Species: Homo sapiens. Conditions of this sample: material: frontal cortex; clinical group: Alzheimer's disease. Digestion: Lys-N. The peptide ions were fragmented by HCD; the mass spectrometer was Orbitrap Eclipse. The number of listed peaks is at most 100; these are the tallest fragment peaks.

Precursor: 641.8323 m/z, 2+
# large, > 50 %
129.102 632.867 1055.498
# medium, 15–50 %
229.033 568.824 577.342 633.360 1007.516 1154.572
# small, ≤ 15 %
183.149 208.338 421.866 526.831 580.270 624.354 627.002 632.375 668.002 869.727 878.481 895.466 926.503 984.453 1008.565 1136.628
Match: KVAEIEHAEKE [99%]
Mods: none
Chemical formula: C55H91N15O20
Calculated mass: 1281.6565 Da
Cleavages seen: 5 of 10
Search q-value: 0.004
Source protein: T-complex protein 1 subunit beta (CCT2, P78371)
Position in protein: 263-273
Annotated peaks:
mz,ion
984.453,y8
1055.498,y9
1154.572,y10
878.481,b8
1007.516,b9